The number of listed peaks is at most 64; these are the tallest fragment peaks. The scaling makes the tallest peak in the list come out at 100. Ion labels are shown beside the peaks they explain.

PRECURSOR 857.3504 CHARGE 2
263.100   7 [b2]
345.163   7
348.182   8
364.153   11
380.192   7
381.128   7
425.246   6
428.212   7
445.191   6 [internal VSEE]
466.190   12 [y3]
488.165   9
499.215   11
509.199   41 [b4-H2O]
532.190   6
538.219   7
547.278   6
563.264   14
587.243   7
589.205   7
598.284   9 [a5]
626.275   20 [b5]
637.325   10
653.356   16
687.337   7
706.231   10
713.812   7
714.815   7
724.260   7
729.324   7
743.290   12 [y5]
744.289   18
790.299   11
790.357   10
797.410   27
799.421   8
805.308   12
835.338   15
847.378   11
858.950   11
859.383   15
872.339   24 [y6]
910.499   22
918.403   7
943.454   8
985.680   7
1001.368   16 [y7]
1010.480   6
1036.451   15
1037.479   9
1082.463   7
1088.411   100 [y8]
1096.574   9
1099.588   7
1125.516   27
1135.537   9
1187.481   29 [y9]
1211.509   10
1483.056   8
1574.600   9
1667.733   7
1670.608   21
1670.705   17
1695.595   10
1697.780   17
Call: FDYTVSEENYMC(+57.02)R [very high]
PTMs: carbamidomethylation on C12; Formula: C73H104N18O26S2; Error: +3.0 ppm; Backbone bonds with an ion: 7 of 12; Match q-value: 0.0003; Protein match: Glucosamine 6-phosphate N-acetyltransferase (Gnpnat1, Q9JK38); Position in protein: 168-180; Observed mass: 1712.686 Da; Stretches of unproven order: F1-D2, Y3-T4, N9-Y10, M11-R13

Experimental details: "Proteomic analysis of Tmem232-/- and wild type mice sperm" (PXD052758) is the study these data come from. Source organism: Mus musculus. Sample details: material: sperm from caudal epididymis; time: 8 weeks old; multiplexed genotypes: Tmem232 knockout and wild type. Enzymatic digestion was performed using trypsin. Run on timsTOF Pro. The software merged each recognised isotope cluster into one peak at charge 1.